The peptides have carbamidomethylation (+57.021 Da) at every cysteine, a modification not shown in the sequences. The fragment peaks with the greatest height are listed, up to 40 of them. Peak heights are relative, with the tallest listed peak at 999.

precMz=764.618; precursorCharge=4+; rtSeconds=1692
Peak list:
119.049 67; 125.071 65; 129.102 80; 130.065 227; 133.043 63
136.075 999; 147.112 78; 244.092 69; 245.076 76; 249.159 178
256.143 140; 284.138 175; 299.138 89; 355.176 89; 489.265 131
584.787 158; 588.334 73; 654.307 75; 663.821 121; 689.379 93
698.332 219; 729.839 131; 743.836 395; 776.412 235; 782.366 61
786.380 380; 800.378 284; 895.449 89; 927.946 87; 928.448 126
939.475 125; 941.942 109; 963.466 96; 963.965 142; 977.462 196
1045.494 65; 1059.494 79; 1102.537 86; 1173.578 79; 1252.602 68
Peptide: IPERSGAGREDSACIPWAYYSTVDQVK, confident, 99%
Chemical formula: C133H203N37O44S; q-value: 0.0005; Source protein: Ceruloplasmin (CP, F6PQ46); Species: Equus caballus; Precursor neutral mass: 3054.443 Da
Identified fragments: y_1 (147.112), y_4 (489.265), y_5 (588.334), y_6 (689.379), y_7 (776.412), y_8 (939.475), y_9 (1102.537), y_10 (1173.578), y_20³⁺ (782.366), b_11²⁺ (584.787), b_13²⁺ (663.821), b_14²⁺ (743.836), b_15²⁺ (800.378), b_17²⁺ (941.942), b_18²⁺ (977.462), y_1-H2O (129.102), internal DQ (244.092), internal ED (245.076), internal PW-CO (256.143), internal PW (284.138), internal PWA (355.176), imm(C(cam)) (133.043), imm(Y) (136.075)

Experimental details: Sample origin: Equus caballus. Sample conditions: material: synovial fluid; extract: ProteoMiner depleted. The proteins were cleaved with trypsin. Instrument: Q Exactive.